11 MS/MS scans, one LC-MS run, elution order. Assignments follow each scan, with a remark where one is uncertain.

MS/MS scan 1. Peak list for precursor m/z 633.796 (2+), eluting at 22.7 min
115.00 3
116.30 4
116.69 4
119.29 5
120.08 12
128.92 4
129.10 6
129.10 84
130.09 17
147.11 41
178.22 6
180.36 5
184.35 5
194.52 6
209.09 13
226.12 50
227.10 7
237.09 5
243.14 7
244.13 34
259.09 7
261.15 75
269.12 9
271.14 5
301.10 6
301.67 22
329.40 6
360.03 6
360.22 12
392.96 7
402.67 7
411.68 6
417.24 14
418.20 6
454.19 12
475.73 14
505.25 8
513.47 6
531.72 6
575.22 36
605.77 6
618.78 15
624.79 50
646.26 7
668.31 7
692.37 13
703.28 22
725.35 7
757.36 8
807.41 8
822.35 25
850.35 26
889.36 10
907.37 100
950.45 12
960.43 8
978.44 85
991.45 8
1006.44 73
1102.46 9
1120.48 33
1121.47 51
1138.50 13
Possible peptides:
1. E[+14.0157]RC[+57.0215]DAGFGVNK	low, 60%
2. ERC[+57.0215]D[+14.0157]AGFGVNK	very low, 25%
The fragments leave the site open.
Source protein: succinate dehydrogenase (Fjoh_0676, A5FM52) | Location: 346-356 | Taxon: Flavobacterium johnsoniae
Marked peaks (best match):
907.37 → b8
978.44 → a9
129.10 → y1-18
261.15 → y2
1006.44 → b9
624.79 → parent-18^2+
147.11 → y1
575.22 → b4
244.13 → y2-17
1120.48 → b10
850.35 → b7
822.35 → a7
703.28 → b6
130.09 → y1-17
417.24 → y4
692.37 → y7
360.22 → y3
120.08 → Imm-F
454.19 → b8^2+
889.36 → b8-18
1102.46 → b10-18
646.26 → b5
243.14 → y2-18
418.20 → internal FGVN
271.14 → internal GVN

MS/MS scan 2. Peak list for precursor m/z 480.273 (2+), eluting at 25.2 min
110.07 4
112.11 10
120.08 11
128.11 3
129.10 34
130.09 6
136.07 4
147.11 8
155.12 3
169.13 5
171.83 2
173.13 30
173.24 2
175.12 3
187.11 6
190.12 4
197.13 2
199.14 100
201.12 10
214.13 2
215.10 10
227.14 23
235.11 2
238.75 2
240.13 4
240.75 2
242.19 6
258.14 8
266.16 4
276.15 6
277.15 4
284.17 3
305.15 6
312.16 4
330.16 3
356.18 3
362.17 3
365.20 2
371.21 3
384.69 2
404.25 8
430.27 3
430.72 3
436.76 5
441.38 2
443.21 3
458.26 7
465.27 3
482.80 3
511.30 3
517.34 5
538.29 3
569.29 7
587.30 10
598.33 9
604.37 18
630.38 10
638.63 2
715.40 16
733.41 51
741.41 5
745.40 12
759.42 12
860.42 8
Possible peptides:
1. [+26.0157]-SLESLKEK	low, 55%
Marked peaks:
199.14 → a2
733.41 → y6
129.10 → y1-18
173.13 → internal SL-28
227.14 → b2
604.37 → y5
715.40 → y6-18
201.12 → internal SL
258.14 → y2-18
147.11 → y1
404.25 → y3
458.26 → internal ESLK
276.15 → y2
242.19 → internal LK
130.09 → y1-17
517.34 → y4
312.16 → internal LES-18
330.16 → internal LES
538.29 → b5-18
443.21 → b4
356.18 → b3

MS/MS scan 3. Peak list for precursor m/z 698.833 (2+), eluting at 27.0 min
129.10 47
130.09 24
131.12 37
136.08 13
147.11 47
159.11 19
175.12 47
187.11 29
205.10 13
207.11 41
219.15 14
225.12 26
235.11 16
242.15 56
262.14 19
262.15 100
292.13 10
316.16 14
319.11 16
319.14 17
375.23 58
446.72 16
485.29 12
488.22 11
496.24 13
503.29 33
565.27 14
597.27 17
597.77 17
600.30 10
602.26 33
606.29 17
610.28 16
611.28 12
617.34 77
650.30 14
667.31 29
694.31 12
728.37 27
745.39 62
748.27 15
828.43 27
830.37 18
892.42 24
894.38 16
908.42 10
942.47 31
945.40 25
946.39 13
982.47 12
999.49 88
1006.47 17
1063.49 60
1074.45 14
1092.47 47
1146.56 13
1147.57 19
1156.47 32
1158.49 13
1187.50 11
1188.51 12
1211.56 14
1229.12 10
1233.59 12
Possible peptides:
1. VSFGNM[+15.9949]QNQISR	high, 99%
Formula: C57H93N19O20S | Share of listed intensity explained: 54% | Bond coverage: 10 of 11 | Source protein: Porin (Fjoh_1779, A5FJ03) | Location: 21-32 | Taxon: Flavobacterium johnsoniae
Marked peaks:
262.15 → y2
999.49 → y9-64
617.34 → y5
745.39 → y6
1063.49 → y9
375.23 → y3
175.12 → y1
503.29 → y4
942.47 → y8-64
187.11 → b2
728.37 → y6-17
828.43 → y7-64
892.42 → y7
159.11 → a2
830.37 → b8-64
597.77 → y10-17^2+ isotope
597.27 → y10-17^2+
319.14 → internal FGN
1006.47 → y8
446.72 → y7^2+
894.38 → b8
319.11 → internal GNM[+15.9949]
316.16 → b3-18
1146.56 → y10-64
1233.59 → y11-64
485.29 → y4-18
488.22 → b5-17
600.30 → y5-17
292.13 → internal SFG

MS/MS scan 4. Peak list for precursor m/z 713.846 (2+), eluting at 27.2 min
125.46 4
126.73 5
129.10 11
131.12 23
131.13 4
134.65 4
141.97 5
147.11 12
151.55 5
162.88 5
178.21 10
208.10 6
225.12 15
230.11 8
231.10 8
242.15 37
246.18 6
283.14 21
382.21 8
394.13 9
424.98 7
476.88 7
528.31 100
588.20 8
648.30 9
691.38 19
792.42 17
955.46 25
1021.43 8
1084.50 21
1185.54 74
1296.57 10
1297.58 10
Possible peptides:
1. IQTEM[+31.9898]TYPGQVK	fairly high, 90%
Formula: C61H99N15O22S | Share of listed intensity explained: 81% | Bond coverage: 8 of 11 | Source protein: Ribonuclease Y (rny, A5FNQ7) | Location: 494-505 | Taxon: Flavobacterium johnsoniae
Marked peaks:
528.31 → y5
1185.54 → y10
242.15 → b2
955.46 → y8
1084.50 → y9
283.14 → internal PGQ
691.38 → y6
792.42 → y7
225.12 → b2-17
147.11 → y1
129.10 → y1-18
1297.58 → y11-17 isotope
1296.57 → y11-17
648.30 → y11-18^2+
394.13 → internal TEM[+31.9898]
231.10 → internal TE
382.21 → internal PGQV
230.11 → internal QT
246.18 → y2

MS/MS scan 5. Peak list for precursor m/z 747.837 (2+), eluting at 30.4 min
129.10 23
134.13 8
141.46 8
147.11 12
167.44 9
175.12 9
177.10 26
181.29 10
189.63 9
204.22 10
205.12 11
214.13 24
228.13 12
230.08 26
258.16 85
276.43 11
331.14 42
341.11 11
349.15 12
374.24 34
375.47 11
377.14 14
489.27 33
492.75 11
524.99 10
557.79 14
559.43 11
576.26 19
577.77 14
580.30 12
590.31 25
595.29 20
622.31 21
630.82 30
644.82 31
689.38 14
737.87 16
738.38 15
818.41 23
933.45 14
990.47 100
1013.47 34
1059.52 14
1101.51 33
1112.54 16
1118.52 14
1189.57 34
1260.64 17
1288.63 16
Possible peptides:
1. GDGFQGDEVTN[+0.9840]NIK	fairly high, 95%
Formula: C62H95N17O26 | Share of listed intensity explained: 37% | Bond coverage: 10 of 13 | Source protein: DNA ligase (ligA, A5FE87) | Location: 135-148 | Taxon: Flavobacterium johnsoniae
Marked peaks:
990.47 → y9
374.24 → y3
1101.51 → y10-17
489.27 → y4
230.08 → b3
590.31 → y5
129.10 → y1-18
818.41 → y7
689.38 → y6
377.14 → b4
1118.52 → y10
933.45 → y8
349.15 → a4
147.11 → y1

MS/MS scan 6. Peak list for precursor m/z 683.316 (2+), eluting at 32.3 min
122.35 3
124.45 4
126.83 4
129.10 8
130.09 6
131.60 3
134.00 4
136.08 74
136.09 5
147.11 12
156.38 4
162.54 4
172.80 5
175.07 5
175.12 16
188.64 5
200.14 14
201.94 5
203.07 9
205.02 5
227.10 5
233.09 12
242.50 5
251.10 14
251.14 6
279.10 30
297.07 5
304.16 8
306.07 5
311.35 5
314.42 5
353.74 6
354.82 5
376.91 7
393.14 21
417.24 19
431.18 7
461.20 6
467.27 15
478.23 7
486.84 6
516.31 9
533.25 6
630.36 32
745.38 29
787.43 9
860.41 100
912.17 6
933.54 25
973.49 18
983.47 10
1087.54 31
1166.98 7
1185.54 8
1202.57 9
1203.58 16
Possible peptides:
1. YN[+0.9840]NIDDNVIER	high, 99%
Formula: C57H88N16O23 | Share of listed intensity explained: 59% | Bond coverage: 10 of 10 | Source protein: PhoH-like protein (Fjoh_2725, A5FGB6) | Location: 69-79 | Taxon: Flavobacterium johnsoniae
Marked peaks:
860.41 → y7
136.08 → Imm-Y
630.36 → y5
1087.54 → y9
279.10 → b2
745.38 → y6
393.14 → b3
417.24 → y3
973.49 → y8
175.12 → y1
251.10 → a2
516.31 → y4
1202.57 → y10
304.16 → y2
1185.54 → y10-17

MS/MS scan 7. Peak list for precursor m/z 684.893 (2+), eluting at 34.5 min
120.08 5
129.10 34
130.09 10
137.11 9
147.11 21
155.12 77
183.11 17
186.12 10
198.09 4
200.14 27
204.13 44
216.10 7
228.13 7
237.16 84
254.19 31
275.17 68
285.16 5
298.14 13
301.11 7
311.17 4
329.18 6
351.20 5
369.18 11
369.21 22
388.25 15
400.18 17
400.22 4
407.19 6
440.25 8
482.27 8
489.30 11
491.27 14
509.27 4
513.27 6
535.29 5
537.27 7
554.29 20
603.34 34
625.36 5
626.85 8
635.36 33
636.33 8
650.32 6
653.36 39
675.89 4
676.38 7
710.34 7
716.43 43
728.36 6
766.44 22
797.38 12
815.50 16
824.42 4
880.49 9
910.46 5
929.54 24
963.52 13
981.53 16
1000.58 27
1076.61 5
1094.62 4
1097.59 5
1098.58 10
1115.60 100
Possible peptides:
1. [+26.0157]-VKDANVINTIAGK	medium, 70%
Marked peaks:
1115.60 → y11
237.16 → b2-17
275.17 → y3
204.13 → y2
716.43 → y7
653.36 → b6
603.34 → y6
129.10 → y1-18
254.19 → b2
1000.58 → y10
200.14 → internal IN-28
929.54 → y9
766.44 → b7
369.21 → b3
147.11 → y1
554.29 → b5
400.18 → internal DANV
815.50 → y8
981.53 → b9
388.25 → y4
491.27 → b9^2+
963.52 → b9-18
489.30 → y5
186.12 → y2-18
1098.58 → y11-17
130.09 → y1-17
880.49 → b8
440.25 → b4
482.27 → b9-18^2+
636.33 → b6-17
537.27 → b5-17
301.11 → internal DAN
228.13 → internal IN
676.38 → parent-17^2+
216.10 → internal NT
329.18 → internal INT
351.20 → b3-18
625.36 → a6
1097.59 → y11-18
285.16 → internal ANV
1076.61 → b10-18
198.09 → internal NT-18
1094.62 → b10
311.17 → internal INT-18
400.22 → internal NTIA
675.89 → parent-18^2+

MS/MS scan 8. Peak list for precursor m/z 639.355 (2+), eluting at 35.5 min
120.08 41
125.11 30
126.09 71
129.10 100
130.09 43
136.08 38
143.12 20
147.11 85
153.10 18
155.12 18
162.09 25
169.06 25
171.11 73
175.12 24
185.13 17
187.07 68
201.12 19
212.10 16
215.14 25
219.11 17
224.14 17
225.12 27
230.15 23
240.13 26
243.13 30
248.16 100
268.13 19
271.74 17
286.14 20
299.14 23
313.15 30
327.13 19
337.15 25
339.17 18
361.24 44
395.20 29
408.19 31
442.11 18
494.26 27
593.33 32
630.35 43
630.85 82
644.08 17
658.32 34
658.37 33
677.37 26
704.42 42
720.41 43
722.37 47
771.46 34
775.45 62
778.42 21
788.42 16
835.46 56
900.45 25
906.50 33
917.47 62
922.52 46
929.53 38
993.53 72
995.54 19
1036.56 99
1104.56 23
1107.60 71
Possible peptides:
1. [+42.0106]-KANFATLELTK	fairly high, 90%
Formula: C58H96N14O18 | Share of listed intensity explained: 52% | Bond coverage: 9 of 10 | Source protein: 3-hydroxyacyl-CoA dehydrogenase, NAD-binding (Fjoh_4753, A5FAL7) | Location: 328-338 | Taxon: Flavobacterium johnsoniae
Marked peaks:
129.10 → y1-18
248.16 → y2
1036.56 → y9
147.11 → y1
630.85 → parent-17^2+
171.11 → b1
1107.60 → y10
775.45 → y7
917.47 → b8
922.52 → y8
361.24 → y3
630.35 → parent-18^2+
130.09 → y1-17
704.42 → y6
120.08 → Imm-F
658.32 → b6-17
243.13 → internal LE
225.12 → b2-17
900.45 → b8-17
215.14 → internal TL
230.15 → y2-18
143.12 → a1
339.17 → b3-17
219.11 → internal FA
224.14 → b2-18
788.42 → b7

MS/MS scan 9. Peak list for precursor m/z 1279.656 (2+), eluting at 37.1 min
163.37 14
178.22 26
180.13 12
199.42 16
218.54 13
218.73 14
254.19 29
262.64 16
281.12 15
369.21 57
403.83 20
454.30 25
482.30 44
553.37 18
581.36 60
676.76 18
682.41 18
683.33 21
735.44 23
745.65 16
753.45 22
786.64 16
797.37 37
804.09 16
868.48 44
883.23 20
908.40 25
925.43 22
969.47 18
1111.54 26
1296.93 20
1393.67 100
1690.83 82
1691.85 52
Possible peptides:
1. [+26.0157]-VKDIVTADPSLPNASVQNGTQYSK	fairly high, 90%
Share of listed intensity explained: 64% | Bond coverage: 12 of 23 | Source protein: TonB-dependent siderophore receptor (Fjoh_4221, A5FC34) | Location: 637-660 | Taxon: Flavobacterium johnsoniae
Marked peaks:
1393.67 → y13
1690.83 → y16
581.36 → b5
369.21 → b3
868.48 → b8
482.30 → b4
797.37 → y7
254.19 → b2
1111.54 → y10
454.30 → a4
735.44 → b7-18
925.43 → y8
753.45 → b7
683.33 → y6
682.41 → b6
553.37 → a5

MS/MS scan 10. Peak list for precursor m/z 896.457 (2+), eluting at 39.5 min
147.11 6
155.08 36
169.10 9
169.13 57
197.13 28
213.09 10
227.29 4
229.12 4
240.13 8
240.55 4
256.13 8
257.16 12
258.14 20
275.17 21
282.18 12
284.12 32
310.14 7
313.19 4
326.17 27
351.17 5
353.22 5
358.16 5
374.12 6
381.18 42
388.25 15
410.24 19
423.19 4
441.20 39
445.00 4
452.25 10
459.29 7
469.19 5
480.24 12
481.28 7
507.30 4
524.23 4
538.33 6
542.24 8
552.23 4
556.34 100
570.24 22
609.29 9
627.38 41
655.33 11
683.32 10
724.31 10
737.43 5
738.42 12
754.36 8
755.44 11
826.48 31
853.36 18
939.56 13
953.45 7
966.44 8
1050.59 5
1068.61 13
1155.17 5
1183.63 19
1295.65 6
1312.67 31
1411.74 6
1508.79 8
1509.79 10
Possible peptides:
1. [+26.0157]-AGEPVEDELAQAPALQK	fairly high, 90%
Share of listed intensity explained: 88% | Bond coverage: 15 of 16 | Source protein: cytochrome-c oxidase (Fjoh_2537, A5FGW0) | Location: 460-476 | Taxon: Flavobacterium johnsoniae
Marked peaks:
556.34 → y5
169.13 → internal PV-28
381.18 → b4
627.38 → y6
441.20 → internal PVED
155.08 → b2
284.12 → b3
1312.67 → y12
826.48 → y8
197.13 → internal PV
326.17 → internal EPV
570.24 → internal PVEDE
275.17 → y2
258.14 → y2-17
410.24 → internal PALQ
1183.63 → y11
853.36 → b8
388.25 → y3
1068.61 → y10
939.56 → y9
257.16 → y2-18
738.42 → y7-17
282.18 → internal PAL
480.24 → b5
755.44 → y7
683.32 → internal PVEDEL
1509.79 → y14 isotope
452.25 → a5
724.31 → b7
169.10 → internal AP
609.29 → b6
1508.79 → y14
240.13 → internal APA
966.44 → b9
256.13 → a3
459.29 → y4
1411.74 → y13
1295.65 → y12-17
374.12 → internal EDE
147.11 → y1
1050.59 → y10-18
358.16 → internal DEL
353.22 → internal APAL
313.19 → internal LAQ
229.12 → internal VE

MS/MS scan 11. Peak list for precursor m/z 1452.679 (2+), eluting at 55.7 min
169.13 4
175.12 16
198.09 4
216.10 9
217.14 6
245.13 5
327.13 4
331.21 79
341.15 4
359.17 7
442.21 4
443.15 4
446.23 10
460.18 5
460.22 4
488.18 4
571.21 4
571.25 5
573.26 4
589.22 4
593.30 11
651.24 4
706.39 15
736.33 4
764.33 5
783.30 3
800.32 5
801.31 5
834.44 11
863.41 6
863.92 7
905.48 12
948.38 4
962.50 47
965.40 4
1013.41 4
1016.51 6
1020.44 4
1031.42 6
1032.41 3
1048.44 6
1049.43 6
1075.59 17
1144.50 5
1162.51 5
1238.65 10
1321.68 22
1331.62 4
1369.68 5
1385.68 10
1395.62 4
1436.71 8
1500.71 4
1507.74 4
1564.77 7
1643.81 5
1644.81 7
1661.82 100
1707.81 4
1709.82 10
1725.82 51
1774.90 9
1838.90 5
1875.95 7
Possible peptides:
1. LMNTEN[+0.9840]NFTLPGADM[+15.9949]YLGAQLFDGVR	low, 55%
2. LMNTENN[+0.9840]FTLPGADM[+15.9949]YLGAQLFDGVR	low, 40%
The fragments leave the site open.
Source protein: Porin (Fjoh_1779, A5FJ03) | Location: 97-122 | Taxon: Flavobacterium johnsoniae
Marked peaks (best match):
1661.82 → y16-64
331.21 → y3
1725.82 → y16
962.50 → y9
1321.68 → y12-64
1075.59 → y10
175.12 → y1
706.39 → y6
905.48 → y8
593.30 → y5
834.44 → y7
1238.65 → y11
1385.68 → y12
446.23 → y4
1774.90 → y17-64
216.10 → internal NT
1436.71 → y13-64
1875.95 → y18-64
863.92 → y16^2+ isotope
1564.77 → y15-64
359.17 → b3
217.14 → a2
1048.44 → b9-18
1049.43 → b9-17
863.41 → y16^2+
1162.51 → b10-17
801.31 → b7-17
245.13 → b2
1838.90 → y17
571.25 → b5-18
800.32 → b7-18
651.24 → internal PGADM[+15.9949]Y
1507.74 → y14-64
198.09 → internal NT-18
948.38 → b8-17
1500.71 → y13
442.21 → b4-18
460.22 → b4
488.18 → internal PGADM[+15.9949]
965.40 → b8
341.15 → internal PGAD
1707.81 → y16-18

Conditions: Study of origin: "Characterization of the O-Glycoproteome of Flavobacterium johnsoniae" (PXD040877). Sample organism: Flavobacterium johnsoniae UW101. Sample conditions: strain: UW101; extract: SDS-PAGE gel bands, trypsin digest. Peptides were produced with trypsin as the protease. Mass spectrometer: Orbitrap Fusion Lumos.